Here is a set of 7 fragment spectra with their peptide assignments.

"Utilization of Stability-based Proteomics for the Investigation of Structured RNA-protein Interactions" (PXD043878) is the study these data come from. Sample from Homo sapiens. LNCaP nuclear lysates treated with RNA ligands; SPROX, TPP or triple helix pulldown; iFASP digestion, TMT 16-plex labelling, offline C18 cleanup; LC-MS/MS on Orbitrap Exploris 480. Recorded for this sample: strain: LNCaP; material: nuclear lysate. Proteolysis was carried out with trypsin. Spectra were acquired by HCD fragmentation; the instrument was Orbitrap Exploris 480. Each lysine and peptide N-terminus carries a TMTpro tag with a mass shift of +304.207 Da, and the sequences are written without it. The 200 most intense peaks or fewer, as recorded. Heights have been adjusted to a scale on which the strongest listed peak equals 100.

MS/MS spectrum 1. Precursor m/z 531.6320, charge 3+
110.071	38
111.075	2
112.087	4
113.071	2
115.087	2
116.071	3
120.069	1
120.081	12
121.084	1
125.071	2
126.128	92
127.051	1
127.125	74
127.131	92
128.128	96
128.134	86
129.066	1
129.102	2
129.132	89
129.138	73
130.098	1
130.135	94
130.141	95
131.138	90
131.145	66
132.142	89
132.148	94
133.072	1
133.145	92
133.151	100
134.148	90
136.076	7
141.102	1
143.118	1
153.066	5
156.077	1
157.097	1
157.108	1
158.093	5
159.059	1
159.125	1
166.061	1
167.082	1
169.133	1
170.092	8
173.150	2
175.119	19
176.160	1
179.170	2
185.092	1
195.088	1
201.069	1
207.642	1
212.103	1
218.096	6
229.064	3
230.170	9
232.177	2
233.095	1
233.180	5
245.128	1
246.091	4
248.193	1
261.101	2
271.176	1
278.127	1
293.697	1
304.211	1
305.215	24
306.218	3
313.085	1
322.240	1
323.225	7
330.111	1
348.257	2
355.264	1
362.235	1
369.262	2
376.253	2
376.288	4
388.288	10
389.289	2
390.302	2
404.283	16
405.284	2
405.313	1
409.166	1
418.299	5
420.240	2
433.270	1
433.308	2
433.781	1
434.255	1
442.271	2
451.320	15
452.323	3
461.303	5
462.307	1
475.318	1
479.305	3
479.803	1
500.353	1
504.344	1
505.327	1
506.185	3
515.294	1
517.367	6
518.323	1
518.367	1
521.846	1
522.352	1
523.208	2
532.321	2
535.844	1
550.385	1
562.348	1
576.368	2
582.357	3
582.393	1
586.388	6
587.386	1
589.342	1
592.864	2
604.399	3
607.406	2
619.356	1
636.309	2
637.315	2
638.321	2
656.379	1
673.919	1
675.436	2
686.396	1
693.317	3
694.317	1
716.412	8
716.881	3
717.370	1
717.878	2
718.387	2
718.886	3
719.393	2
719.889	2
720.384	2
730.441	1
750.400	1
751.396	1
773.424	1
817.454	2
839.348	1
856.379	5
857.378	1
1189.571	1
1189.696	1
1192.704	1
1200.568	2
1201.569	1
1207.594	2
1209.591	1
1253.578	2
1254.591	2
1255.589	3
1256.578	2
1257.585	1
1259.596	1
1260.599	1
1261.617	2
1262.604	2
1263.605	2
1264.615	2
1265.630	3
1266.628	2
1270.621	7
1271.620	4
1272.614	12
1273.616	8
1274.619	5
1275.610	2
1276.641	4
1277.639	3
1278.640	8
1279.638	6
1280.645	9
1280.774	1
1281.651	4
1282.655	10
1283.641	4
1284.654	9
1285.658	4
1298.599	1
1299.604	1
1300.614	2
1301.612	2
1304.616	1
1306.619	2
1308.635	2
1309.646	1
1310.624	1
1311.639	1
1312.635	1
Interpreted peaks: 175.119 is y_1 +R, 278.127 is y_2 +C, 409.166 is y_3 +M, 523.208 is y_4 +N, 693.317 is y_6 +GL, 856.379 is y_7 +Y, 369.262 is b_1²⁺ +K, 479.305 is b_3²⁺ +YG, 535.844 is b_4²⁺ +L, 592.864 is b_5²⁺ +N, 157.108 is y_1-H2O, 158.093 is y_1-NH3, 261.101 is y_2-NH3, 506.185 is y_4-NH3, 839.348 is y_7-NH3, 112.087 is imm(R-NH3), 136.076 is imm(Y), 305.215 is cleaved tag, 126.128 is reporter ion, 127.125 is reporter ion, 127.131 is reporter ion, 128.128 is reporter ion, 128.134 is reporter ion, 129.132 is reporter ion, 129.138 is reporter ion, 130.135 is reporter ion, 130.141 is reporter ion, 131.138 is reporter ion, 131.145 is reporter ion, 132.142 is reporter ion, 132.148 is reporter ion, 133.145 is reporter ion, 133.151 is reporter ion, 134.148 is reporter ion, 306.218 is cleaved tag+i, 479.803 is b_3²⁺+i, 694.317 is y_6+i, 857.378 is y_7+i
Putative peptide: KYGLNMCR [highly likely]
Organism: Homo sapiens

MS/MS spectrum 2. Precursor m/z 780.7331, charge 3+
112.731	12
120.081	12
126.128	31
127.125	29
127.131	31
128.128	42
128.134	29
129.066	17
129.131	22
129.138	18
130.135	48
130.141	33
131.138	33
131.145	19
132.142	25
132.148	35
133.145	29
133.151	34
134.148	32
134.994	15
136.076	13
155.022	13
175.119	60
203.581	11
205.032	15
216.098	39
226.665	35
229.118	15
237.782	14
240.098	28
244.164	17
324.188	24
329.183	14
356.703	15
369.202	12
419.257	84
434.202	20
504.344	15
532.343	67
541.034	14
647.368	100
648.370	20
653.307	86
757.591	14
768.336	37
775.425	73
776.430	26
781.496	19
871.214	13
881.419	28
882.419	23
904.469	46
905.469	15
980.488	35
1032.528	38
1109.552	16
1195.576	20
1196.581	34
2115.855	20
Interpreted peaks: 175.119 is y_1 +R, 653.307 is y_5, 768.336 is y_6 +D, 881.419 is y_7 +L, 980.488 is y_8 +V, 1195.576 is y_10 +SQ, 419.257 is b_1 +N, 532.343 is b_2 +L, 647.368 is b_3 +D, 775.425 is b_4 +Q, 904.469 is b_5 +E, 1032.528 is b_6 +Q, 434.202 is y_3-NH3, 504.344 is a_2, 216.098 is internal SQ, 229.118 is internal LD, 329.183 is internal QLS, 120.081 is imm(F), 126.128 is reporter ion, 127.125 is reporter ion, 127.131 is reporter ion, 128.128 is reporter ion, 128.134 is reporter ion, 129.131 is reporter ion, 129.138 is reporter ion, 130.135 is reporter ion, 130.141 is reporter ion, 131.138 is reporter ion, 131.145 is reporter ion, 132.142 is reporter ion, 132.148 is reporter ion, 133.145 is reporter ion, 133.151 is reporter ion, 134.148 is reporter ion, 648.370 is b_3+i, 776.430 is b_4+i, 882.419 is y_7+i, 905.469 is b_5+i
Putative peptide: NLDQEQLSQVLDAMFER [almost certain]
Organism: Homo sapiens

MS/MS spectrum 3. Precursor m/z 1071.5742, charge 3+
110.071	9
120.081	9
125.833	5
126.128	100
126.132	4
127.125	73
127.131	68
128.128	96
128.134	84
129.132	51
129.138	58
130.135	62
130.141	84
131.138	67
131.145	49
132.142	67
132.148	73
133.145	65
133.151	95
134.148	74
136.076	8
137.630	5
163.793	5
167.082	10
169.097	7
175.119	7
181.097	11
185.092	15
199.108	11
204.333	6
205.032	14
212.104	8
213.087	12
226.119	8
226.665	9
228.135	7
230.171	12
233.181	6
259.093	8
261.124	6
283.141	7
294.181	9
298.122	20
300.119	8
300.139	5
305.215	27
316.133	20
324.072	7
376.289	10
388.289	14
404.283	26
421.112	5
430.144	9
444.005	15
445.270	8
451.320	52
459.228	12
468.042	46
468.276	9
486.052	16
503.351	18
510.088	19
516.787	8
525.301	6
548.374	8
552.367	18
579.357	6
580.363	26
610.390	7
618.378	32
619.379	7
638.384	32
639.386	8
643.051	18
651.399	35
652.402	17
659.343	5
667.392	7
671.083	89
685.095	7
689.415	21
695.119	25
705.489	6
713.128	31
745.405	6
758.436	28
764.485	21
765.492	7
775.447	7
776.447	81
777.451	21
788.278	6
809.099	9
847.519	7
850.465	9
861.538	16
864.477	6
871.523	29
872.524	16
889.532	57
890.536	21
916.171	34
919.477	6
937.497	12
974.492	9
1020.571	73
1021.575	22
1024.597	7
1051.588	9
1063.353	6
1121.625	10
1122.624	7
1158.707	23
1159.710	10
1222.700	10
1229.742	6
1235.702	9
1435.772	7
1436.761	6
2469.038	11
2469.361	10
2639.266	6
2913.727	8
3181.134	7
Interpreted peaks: 451.320 is y_1 +K, 580.363 is y_2 +E, 651.399 is y_3 +A, 764.485 is y_4 +I, 1024.597 is y_6 +IM[+15.9949], 1222.700 is y_8 +PT, 404.283 is b_1 +V, 503.351 is b_2 +V, 618.378 is b_3 +D, 689.415 is b_4 +A, 776.447 is b_5 +S, 889.532 is b_6 +I, 1020.571 is b_7 +M, 847.519 is y_5-CH4SO, 1158.707 is y_8-CH4SO, 1229.742 is y_9-CH4SO, 758.436 is b_5-H2O, 871.523 is b_6-H2O, 376.289 is a_1, 861.538 is a_6, 283.141 is internal NAP, 298.122 is internal MPS-H2O, 316.133 is internal MPS, 459.228 is internal PTIM[+15.9949], 305.215 is cleaved tag, 126.128 is reporter ion, 126.132 is reporter ion, 127.125 is reporter ion, 127.131 is reporter ion, 128.128 is reporter ion, 128.134 is reporter ion, 129.132 is reporter ion, 129.138 is reporter ion, 130.135 is reporter ion, 130.141 is reporter ion, 131.138 is reporter ion, 131.145 is reporter ion, 132.142 is reporter ion, 132.148 is reporter ion, 133.145 is reporter ion, 133.151 is reporter ion, 134.148 is reporter ion, 619.379 is b_3+i, 652.402 is y_3+i, 765.492 is y_4+i, 777.451 is b_5+i, 872.524 is b_6-H2O+i, 890.536 is b_6+i, 1021.575 is b_7+i, 1159.710 is y_8-CH4SO+i
Putative peptide: VVDASIMPSMVSGNLNAPTIM[+15.9949]IAEK [almost certain]
Organism: Homo sapiens

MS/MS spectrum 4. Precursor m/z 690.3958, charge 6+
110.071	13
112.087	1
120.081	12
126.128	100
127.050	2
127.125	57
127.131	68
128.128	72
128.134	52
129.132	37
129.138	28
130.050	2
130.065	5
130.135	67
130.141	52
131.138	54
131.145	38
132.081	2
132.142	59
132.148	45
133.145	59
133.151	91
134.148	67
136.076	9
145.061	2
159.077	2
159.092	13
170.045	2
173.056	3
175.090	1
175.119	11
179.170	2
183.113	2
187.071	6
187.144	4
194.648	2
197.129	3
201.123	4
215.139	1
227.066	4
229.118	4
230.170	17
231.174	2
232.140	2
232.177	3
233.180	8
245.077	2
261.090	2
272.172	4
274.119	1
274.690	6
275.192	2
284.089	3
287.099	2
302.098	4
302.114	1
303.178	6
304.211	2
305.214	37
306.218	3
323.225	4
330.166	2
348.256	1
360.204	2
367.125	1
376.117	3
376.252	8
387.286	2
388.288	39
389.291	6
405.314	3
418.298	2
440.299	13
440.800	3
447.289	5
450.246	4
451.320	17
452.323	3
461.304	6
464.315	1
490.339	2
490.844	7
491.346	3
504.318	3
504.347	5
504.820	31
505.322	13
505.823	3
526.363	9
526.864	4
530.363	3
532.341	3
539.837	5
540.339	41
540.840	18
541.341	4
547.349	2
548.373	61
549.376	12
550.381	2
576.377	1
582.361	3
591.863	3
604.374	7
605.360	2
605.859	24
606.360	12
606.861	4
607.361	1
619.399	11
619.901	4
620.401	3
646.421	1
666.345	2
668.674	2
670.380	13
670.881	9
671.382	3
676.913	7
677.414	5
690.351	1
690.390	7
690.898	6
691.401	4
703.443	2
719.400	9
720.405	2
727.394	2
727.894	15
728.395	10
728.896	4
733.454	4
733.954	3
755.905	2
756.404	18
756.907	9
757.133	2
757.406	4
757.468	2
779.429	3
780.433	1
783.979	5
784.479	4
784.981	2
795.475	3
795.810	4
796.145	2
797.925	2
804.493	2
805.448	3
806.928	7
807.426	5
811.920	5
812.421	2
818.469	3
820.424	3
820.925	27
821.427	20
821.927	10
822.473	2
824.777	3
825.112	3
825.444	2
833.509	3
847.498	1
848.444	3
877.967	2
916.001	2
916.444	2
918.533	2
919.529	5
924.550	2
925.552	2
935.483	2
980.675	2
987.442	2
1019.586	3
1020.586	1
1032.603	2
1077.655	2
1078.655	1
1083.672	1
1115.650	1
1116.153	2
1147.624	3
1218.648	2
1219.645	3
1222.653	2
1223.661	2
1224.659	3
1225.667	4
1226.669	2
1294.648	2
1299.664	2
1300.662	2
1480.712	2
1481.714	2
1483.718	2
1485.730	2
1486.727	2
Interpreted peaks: 451.320 is y_1 +K, 548.373 is y_2 +P, 274.690 is y_2²⁺, 980.675 is y_3 +K, 490.844 is y_3²⁺, 526.363 is y_4²⁺ +A, 619.399 is y_5²⁺ +W, 676.913 is y_6²⁺ +D, 733.454 is y_7²⁺ +L, 783.979 is y_8²⁺ +T, 833.509 is y_9²⁺ +V, 757.133 is y_12³⁺ +GNK, 795.475 is y_13³⁺ +D, 376.252 is b_1 +A, 447.289 is b_2 +A, 440.299 is b_3²⁺ +K, 504.820 is b_4²⁺ +E, 540.339 is b_5²⁺ +A, 605.859 is b_6²⁺ +M, 670.380 is b_7²⁺ +E, 727.894 is b_8²⁺ +D, 756.404 is b_9²⁺ +G, 820.925 is b_10²⁺ +E, 824.777 is b_15³⁺, 530.363 is y_2-H2O, 811.920 is b_10-H2O²⁺, 348.256 is a_1, 690.390 is p⁶⁺, 145.061 is internal DG-CO, 159.077 is internal GE-CO, 173.056 is internal DG, 183.113 is internal VT-H2O, 187.071 is internal GE, 187.144 is internal TL-CO, 197.129 is internal TL-H2O, 201.123 is internal VT, 215.139 is internal TL, 227.066 is internal ED-H2O, 229.118 is internal ID, 245.077 is internal ED, 261.090 is internal ME, 274.119 is internal DW-CO, 284.089 is internal EDG-H2O, 287.099 is internal DGN, 302.098 is internal EDG, 302.114 is internal DW, 330.166 is internal TLD, 376.117 is internal MED, 504.347 is internal AK, 547.349 is internal NK, 604.374 is internal GNK, 646.421 is internal NKV, 703.443 is internal GNKV, 719.400 is internal DGNK, 805.448 is internal DWAK, 159.092 is imm(W), 305.214 is cleaved tag, 126.128 is reporter ion, 127.125 is reporter ion, 127.131 is reporter ion, 128.128 is reporter ion, 128.134 is reporter ion, 129.132 is reporter ion, 129.138 is reporter ion, 130.135 is reporter ion, 130.141 is reporter ion, 131.138 is reporter ion, 131.145 is reporter ion, 132.142 is reporter ion, 132.148 is reporter ion, 133.145 is reporter ion, 133.151 is reporter ion, 134.148 is reporter ion, 275.192 is y_2²⁺+i, 306.218 is cleaved tag+i, 440.800 is b_3²⁺+i, 452.323 is y_1+i, 491.346 is y_3²⁺+i, 505.322 is b_4²⁺+i, 505.823 is b_4²⁺+2i, 526.864 is y_4²⁺+i, 540.840 is b_5²⁺+i, 541.341 is b_5²⁺+2i, 549.376 is y_2+i, 550.381 is y_2+2i, 606.360 is b_6²⁺+i, 606.861 is b_6²⁺+2i, 607.361 is b_6²⁺+3i, 619.901 is y_5²⁺+i, 620.401 is y_5²⁺+2i, 670.881 is b_7²⁺+i, 671.382 is b_7²⁺+2i, 677.414 is y_6²⁺+i, 720.405 is internal DGNK+i, 728.395 is b_8²⁺+i, 728.896 is b_8²⁺+2i, 733.954 is y_7²⁺+i, 756.907 is b_9²⁺+i, 757.406 is b_9²⁺+2i, 757.468 is y_12³⁺+i, 784.479 is y_8²⁺+i, 784.981 is y_8²⁺+2i, 795.810 is y_13³⁺+i, 796.145 is y_13³⁺+2i, 812.421 is b_10-H2O²⁺+i, 821.427 is b_10²⁺+i, 821.927 is b_10²⁺+2i, 825.112 is b_15³⁺+i, 825.444 is b_15³⁺+2i
Putative peptide: AAKEAMEDGEIDGNKVTLDWAKPK [almost certain]
Organism: Homo sapiens

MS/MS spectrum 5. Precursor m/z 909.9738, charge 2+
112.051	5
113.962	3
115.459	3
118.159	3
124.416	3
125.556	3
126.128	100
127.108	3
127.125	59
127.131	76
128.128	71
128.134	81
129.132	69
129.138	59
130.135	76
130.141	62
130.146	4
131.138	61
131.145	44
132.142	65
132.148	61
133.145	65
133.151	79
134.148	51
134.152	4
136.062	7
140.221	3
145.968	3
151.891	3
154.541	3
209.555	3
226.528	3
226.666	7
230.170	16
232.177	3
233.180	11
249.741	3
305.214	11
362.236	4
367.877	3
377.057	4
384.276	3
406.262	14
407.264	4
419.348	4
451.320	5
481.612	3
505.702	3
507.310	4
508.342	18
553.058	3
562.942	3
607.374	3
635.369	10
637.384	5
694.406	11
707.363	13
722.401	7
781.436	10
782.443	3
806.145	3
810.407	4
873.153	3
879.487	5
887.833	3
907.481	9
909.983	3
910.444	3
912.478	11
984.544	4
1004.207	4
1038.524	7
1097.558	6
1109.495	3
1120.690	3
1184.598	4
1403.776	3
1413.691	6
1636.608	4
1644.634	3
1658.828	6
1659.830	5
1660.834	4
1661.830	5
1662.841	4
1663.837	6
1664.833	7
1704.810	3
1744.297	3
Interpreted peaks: 451.320 is y_1 +K, 508.342 is y_2 +G, 637.384 is y_3 +E, 694.406 is y_4 +G, 781.436 is y_5 +S, 912.478 is y_6 +M, 1097.558 is y_8 +GQ, 1184.598 is y_9 +S, 1413.691 is y_11 +TQ, 406.262 is b_1 +T, 507.310 is b_2 +T, 635.369 is b_3 +Q, 722.401 is b_4 +S, 907.481 is b_6 +GQ, 1038.524 is b_7 +M, 607.374 is a_3, 879.487 is a_6, 909.983 is p²⁺, 305.214 is cleaved tag, 126.128 is reporter ion, 127.125 is reporter ion, 127.131 is reporter ion, 128.128 is reporter ion, 128.134 is reporter ion, 129.132 is reporter ion, 129.138 is reporter ion, 130.135 is reporter ion, 130.141 is reporter ion, 130.146 is reporter ion, 131.138 is reporter ion, 131.145 is reporter ion, 132.142 is reporter ion, 132.148 is reporter ion, 133.145 is reporter ion, 133.151 is reporter ion, 134.148 is reporter ion, 134.152 is reporter ion, 407.264 is b_1+i, 782.443 is y_5+i
Putative peptide: TTQSGQMSGEGK [almost certain]
Organism: Homo sapiens

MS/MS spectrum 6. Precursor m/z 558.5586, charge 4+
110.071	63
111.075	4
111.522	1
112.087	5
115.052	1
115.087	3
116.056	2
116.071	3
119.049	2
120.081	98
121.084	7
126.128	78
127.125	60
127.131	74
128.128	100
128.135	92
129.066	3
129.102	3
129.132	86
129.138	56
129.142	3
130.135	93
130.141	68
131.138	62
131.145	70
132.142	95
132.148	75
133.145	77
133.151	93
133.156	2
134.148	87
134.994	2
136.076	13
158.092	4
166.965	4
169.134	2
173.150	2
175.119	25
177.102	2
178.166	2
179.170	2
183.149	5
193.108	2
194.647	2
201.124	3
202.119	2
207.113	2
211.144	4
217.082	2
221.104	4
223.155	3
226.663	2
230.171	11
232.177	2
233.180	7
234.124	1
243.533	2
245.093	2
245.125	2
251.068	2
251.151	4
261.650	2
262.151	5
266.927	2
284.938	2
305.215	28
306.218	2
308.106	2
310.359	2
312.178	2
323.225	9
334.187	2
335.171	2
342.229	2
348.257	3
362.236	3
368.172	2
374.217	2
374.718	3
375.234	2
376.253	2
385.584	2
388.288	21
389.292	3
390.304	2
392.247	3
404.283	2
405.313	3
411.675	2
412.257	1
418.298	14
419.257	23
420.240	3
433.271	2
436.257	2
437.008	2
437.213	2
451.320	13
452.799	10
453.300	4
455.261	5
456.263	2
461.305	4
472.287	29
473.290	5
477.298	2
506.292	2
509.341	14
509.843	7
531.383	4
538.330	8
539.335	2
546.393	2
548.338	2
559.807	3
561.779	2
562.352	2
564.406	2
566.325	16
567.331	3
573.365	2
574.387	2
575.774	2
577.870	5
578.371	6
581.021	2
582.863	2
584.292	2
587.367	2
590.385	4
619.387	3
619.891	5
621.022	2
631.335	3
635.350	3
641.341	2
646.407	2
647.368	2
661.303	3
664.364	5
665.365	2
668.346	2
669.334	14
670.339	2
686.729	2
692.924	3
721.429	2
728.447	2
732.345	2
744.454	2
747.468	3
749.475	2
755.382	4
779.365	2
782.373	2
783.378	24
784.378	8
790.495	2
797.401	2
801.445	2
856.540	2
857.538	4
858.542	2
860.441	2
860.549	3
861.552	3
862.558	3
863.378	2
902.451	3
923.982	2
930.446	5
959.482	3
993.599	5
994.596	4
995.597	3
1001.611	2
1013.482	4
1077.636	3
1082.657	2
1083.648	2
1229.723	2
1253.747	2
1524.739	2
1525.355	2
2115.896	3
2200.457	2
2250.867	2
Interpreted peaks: 175.119 is y_1 +R, 262.151 is y_2 +S, 375.234 is y_3 +I, 472.287 is y_4 +P, 452.799 is y_5²⁺ +K, 509.341 is y_6²⁺ +L, 577.870 is y_7²⁺ +H, 385.584 is y_7³⁺, 362.236 is b_1 +G, 419.257 is b_2 +G, 566.325 is b_3 +F, 669.334 is b_4 +C, 783.378 is b_5 +N, 930.446 is b_6 +F, 158.092 is y_1-NH3, 245.125 is y_2-NH3, 455.261 is y_4-NH3, 1013.482 is b_7-CH4SO, 538.330 is a_3, 641.341 is a_4, 755.382 is a_5, 902.451 is a_6, 183.149 is internal PI-CO, 201.124 is internal IS, 211.144 is internal PI, 223.155 is internal HL-CO, 251.151 is internal HL, 308.106 is internal GFC, 546.393 is internal LK, 110.071 is imm(H), 112.087 is imm(R-NH3), 120.081 is imm(F), 305.215 is cleaved tag, 126.128 is reporter ion, 127.125 is reporter ion, 127.131 is reporter ion, 128.128 is reporter ion, 128.135 is reporter ion, 129.132 is reporter ion, 129.138 is reporter ion, 129.142 is reporter ion, 130.135 is reporter ion, 130.141 is reporter ion, 131.138 is reporter ion, 131.145 is reporter ion, 132.142 is reporter ion, 132.148 is reporter ion, 133.145 is reporter ion, 133.151 is reporter ion, 133.156 is reporter ion, 134.148 is reporter ion, 111.075 is imm(H)+i, 121.084 is imm(F)+i, 306.218 is cleaved tag+i, 453.300 is y_5²⁺+i, 456.263 is y_4-NH3+i, 473.290 is y_4+i, 509.843 is y_6²⁺+i, 539.335 is a_3+i, 567.331 is b_3+i, 578.371 is y_7²⁺+i, 670.339 is b_4+i, 784.378 is b_5+i
Putative peptide: GGFCNFM[+15.9949]HLKPISR [almost certain]
Organism: Homo sapiens

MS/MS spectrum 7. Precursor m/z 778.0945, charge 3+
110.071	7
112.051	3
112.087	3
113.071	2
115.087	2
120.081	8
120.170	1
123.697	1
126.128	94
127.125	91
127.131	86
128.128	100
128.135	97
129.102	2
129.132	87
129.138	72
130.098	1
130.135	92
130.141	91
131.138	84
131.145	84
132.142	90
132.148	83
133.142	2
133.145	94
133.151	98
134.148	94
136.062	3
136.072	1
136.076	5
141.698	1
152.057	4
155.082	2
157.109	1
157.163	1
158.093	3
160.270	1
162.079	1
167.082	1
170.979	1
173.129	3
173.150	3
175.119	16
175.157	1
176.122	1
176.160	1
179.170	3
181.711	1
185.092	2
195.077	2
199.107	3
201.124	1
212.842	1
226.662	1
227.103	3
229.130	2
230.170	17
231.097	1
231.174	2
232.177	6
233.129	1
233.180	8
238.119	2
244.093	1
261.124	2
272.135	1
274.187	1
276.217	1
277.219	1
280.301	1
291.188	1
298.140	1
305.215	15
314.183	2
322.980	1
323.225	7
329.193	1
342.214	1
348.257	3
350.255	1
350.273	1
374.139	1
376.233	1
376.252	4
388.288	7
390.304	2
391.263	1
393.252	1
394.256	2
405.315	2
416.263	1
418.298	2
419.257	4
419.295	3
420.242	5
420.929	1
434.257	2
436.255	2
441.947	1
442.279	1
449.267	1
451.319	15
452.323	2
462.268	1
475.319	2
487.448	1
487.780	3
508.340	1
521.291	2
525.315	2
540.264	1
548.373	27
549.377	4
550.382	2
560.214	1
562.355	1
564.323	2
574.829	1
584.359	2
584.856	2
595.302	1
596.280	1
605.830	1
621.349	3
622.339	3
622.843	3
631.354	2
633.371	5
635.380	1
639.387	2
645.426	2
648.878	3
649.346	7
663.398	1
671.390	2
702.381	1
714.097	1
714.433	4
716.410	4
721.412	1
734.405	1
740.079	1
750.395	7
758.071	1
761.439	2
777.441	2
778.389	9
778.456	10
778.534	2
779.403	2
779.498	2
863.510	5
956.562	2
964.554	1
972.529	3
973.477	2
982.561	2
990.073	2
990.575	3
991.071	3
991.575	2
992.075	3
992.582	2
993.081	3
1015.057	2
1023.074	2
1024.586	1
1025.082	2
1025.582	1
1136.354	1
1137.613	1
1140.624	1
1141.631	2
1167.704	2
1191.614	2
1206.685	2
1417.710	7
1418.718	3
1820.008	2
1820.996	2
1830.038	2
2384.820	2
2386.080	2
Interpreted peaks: 451.319 is y_1 +K, 548.373 is y_2 +P, 663.398 is y_3 +D, 436.255 is b_1 +M, 1167.704 is b_5, 584.359 is b_5²⁺, 648.878 is b_6²⁺ +E, 972.529 is y_6-CH4SO, 305.215 is cleaved tag, 126.128 is reporter ion, 127.125 is reporter ion, 127.131 is reporter ion, 128.128 is reporter ion, 128.135 is reporter ion, 129.132 is reporter ion, 129.138 is reporter ion, 130.135 is reporter ion, 130.141 is reporter ion, 131.138 is reporter ion, 131.145 is reporter ion, 132.142 is reporter ion, 132.148 is reporter ion, 133.142 is reporter ion, 133.145 is reporter ion, 133.151 is reporter ion, 134.148 is reporter ion, 452.323 is y_1+i, 549.377 is y_2+i, 550.382 is y_2+2i, 584.856 is b_5²⁺+i
Putative peptide: MKGLEEPEM[+15.9949]DPK [almost certain]
Organism: Homo sapiens